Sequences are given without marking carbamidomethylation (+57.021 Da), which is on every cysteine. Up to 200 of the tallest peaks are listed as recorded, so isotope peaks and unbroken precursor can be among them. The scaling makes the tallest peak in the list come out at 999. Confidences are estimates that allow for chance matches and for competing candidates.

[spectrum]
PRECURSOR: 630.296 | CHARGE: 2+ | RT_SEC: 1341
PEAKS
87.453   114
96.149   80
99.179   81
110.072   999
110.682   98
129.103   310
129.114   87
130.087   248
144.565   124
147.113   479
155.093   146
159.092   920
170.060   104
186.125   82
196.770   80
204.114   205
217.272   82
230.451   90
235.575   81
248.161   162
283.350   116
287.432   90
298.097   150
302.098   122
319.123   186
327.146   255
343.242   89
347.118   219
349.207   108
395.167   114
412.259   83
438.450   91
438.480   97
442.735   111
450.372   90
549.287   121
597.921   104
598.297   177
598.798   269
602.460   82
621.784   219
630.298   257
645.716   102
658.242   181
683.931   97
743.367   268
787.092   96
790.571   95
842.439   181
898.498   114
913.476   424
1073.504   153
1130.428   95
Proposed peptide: WCAVGHAETTK
Probability correct: 99%
Molecular formula: C54H82N16O17S; Calculated mass: 1258.5765 Da; Matched intensity: 56%; Bond coverage: 8 of 10; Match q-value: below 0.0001; Neutral mass: 1258.577 Da
Peak labels: immonium H = 110.072, y1-H2O = 129.103, y1-NH3 = 130.087, y1 = 147.113, immonium W = 159.092, y2 = 248.161, a2 = 319.123, b2 = 347.118, y3 = 349.207, internal GHAE = 395.167, y5 = 549.287, p-NH3^2+ = 621.784, p^2+ = 630.298, y7 = 743.367, y8 = 842.439, y9 = 913.476, y10 = 1073.504

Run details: The analysed material came from Dicentrarchus labrax. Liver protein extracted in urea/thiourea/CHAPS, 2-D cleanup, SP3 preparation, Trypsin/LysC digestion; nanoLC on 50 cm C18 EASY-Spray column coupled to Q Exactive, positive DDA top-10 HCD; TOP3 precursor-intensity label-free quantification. Sample conditions: material: liver; time: 85 days of feeding. Enzymatic digestion was performed using trypsin. Instrument for these spectra: Q Exactive.